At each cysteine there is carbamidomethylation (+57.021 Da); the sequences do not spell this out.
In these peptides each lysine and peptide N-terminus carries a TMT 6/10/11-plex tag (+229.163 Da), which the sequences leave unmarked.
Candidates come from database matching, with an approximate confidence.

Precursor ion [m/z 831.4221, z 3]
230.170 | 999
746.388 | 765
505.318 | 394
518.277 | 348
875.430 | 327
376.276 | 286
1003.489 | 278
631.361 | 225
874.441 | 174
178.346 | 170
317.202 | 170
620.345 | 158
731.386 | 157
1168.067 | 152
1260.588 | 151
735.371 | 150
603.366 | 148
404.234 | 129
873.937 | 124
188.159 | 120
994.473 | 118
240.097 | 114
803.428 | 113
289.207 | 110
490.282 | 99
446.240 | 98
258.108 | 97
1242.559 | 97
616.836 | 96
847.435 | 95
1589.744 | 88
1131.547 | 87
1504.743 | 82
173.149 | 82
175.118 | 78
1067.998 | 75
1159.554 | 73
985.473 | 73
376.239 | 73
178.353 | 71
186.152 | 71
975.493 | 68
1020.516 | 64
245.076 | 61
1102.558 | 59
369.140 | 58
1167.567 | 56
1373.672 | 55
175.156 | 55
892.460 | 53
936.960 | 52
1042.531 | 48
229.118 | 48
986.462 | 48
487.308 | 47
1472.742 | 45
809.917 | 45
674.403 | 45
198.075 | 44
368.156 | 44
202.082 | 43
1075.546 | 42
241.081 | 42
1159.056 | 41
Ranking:
* SSNLDEQQELVERDDEK - 99%
Modified residues: only the fixed ones
Error: +0.0 ppm
Cleavages seen: 16 of 16
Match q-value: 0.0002
Residues whose order the peaks leave open: none
Fragment ions:
202.082,int SN
229.118,int LD
230.170,tag ion
240.097,int EQ-H2O
245.076,int DE
258.108,int EQ
289.207,a_1
317.202,b_1
376.239,a_2
376.276,y_1
404.234,b_2
446.240,y_5++
487.308,y_2-H2O
490.282,a_3
505.318,y_2
518.277,b_3
603.366,a_4
616.836,y_8++
620.345,y_3
631.361,b_4
735.371,y_4
746.388,b_5
847.435,a_6
873.937,y_12++
874.441,y_5-NH3
875.430,b_6
936.960,b_14++
975.493,a_7
985.473,b_7-H2O
986.462,b_7-NH3
994.473,b_15++
1003.489,b_7
1020.516,y_6
1102.558,y_7-NH3
1131.547,b_8
1260.588,b_9
1373.672,b_10
1472.742,b_11

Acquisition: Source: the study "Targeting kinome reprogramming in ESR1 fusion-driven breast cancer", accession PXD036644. The study's record names Homo sapiens and Mus musculus. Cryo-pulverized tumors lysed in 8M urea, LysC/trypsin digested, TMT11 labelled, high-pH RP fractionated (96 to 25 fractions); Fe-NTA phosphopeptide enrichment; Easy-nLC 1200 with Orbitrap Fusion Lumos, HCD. Proteolysis: trypsin. Fragmentation used: HCD.